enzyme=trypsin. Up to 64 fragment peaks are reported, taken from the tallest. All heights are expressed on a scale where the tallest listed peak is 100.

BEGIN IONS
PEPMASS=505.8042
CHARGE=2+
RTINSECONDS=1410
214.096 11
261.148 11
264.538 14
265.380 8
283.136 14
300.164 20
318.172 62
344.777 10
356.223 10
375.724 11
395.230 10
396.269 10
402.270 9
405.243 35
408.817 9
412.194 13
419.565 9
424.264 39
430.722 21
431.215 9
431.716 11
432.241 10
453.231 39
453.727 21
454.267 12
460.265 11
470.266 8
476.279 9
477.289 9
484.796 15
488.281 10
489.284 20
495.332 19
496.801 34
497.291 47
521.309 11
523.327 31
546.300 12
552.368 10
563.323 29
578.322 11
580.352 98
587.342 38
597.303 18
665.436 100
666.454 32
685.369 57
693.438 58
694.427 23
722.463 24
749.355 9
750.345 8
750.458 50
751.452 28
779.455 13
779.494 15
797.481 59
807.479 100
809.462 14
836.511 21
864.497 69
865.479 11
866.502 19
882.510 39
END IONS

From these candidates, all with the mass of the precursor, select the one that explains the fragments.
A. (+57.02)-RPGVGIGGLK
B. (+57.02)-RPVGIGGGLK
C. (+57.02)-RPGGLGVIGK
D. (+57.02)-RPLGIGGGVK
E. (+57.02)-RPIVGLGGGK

(+57.02)-RPIVGLGGGK, option E. Looking at matched b and y ions, we get 2 for A, 3 for B, 3 for C, 4 for D and 11 for E.

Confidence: 90%
Peak annotations:
- y4-H2O, 300.164
- y4, 318.172
- a3, 396.269
- b3, 424.264
- y6, 488.281
- parent-H2O 2+, 496.801
- parent-NH3 2+, 497.291
- b4, 523.327
- b5-NH3, 563.323
- b5, 580.352
- y7, 587.342
- a6, 665.436
- b6, 693.438
- a7, 722.463
- b7, 750.458
- y9, 797.481
- b8, 807.479
- b9, 864.497